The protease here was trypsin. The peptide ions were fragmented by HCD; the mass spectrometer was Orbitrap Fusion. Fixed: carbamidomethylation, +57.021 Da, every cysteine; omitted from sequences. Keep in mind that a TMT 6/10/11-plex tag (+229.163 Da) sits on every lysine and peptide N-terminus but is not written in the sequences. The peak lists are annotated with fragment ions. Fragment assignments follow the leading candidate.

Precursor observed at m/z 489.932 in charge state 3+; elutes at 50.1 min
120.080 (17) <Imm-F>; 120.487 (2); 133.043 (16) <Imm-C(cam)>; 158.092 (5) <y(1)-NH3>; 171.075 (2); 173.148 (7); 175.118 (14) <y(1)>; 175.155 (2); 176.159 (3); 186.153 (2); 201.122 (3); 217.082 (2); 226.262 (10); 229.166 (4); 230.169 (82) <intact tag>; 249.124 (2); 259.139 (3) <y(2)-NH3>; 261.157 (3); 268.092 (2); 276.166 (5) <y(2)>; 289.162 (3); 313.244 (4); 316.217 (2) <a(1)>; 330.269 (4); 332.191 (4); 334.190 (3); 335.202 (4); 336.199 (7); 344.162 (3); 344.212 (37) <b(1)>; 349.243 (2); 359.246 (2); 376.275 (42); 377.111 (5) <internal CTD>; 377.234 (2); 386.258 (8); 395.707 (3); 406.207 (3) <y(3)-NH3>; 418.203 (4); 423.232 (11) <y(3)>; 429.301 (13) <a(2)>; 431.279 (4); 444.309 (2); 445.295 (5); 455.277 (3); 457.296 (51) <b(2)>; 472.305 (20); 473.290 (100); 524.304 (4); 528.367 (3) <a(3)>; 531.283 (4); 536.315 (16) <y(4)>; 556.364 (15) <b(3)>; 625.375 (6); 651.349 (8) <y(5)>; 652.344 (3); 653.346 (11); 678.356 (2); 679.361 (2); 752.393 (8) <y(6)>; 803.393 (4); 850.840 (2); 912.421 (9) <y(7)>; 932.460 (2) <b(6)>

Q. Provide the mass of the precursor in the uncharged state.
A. Using (m/z − 1.00728) × 3, the mass is 1466.774 Da.

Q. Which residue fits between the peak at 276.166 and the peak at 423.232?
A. Observed 147.066, residue mass 147.068, matched to phenylalanine (F).

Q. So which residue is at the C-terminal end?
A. Residue: arginine (R).

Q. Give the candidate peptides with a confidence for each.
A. NLVCTDLFTR
Confidence in the match: 0.99

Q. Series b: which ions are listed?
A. b1, b2, b3 and b6.

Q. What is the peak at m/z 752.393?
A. What appears at m/z 752.393 is y(6), namely the last 6 residues (TDLFTR), charge 1+.